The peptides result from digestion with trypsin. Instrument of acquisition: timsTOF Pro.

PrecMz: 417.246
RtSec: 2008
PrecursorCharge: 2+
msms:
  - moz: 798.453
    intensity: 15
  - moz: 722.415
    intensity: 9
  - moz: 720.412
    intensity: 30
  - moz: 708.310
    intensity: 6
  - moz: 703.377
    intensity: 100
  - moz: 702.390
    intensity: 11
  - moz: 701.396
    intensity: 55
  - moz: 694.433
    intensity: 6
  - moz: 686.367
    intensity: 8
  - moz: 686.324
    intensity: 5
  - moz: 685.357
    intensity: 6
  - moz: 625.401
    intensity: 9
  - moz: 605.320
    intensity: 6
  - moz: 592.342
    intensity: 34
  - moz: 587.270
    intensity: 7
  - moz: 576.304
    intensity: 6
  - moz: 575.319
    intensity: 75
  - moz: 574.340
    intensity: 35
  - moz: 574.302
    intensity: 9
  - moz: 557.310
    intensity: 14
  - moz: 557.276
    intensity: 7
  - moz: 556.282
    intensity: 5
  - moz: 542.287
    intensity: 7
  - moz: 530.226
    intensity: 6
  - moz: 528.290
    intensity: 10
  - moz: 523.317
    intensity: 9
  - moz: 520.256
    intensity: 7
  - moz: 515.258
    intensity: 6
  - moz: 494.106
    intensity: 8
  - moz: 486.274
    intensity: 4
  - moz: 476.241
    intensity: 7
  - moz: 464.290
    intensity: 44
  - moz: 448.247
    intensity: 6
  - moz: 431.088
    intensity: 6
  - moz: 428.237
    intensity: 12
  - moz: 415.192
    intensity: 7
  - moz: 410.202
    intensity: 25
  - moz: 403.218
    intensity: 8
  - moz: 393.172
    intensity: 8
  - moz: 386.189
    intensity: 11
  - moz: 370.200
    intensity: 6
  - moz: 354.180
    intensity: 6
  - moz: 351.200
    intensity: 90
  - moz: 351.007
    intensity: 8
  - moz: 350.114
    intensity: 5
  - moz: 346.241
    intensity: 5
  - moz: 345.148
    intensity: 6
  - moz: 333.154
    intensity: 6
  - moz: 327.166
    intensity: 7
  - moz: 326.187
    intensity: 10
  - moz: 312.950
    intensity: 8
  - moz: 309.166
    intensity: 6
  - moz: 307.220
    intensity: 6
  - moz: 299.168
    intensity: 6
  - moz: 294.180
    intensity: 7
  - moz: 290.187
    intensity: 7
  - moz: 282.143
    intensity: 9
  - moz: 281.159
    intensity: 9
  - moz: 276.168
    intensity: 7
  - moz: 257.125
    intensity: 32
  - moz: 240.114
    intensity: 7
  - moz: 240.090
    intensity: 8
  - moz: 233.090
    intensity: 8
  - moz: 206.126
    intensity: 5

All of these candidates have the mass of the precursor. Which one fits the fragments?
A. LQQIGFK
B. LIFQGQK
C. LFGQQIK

A
Totals of matched b and y ions: 5 for A, 1 for B and 2 for C.

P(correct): 0.99
Matched peaks: 257.125 is QQ internal, 276.168 is y2-H2O, 294.180 is y2, 299.168 is QIG internal, 351.200 is y3, 370.200 is b3, 464.290 is y4, 575.319 is y5-NH3, 592.342 is y5, 703.377 is y6-NH3, 720.412 is y6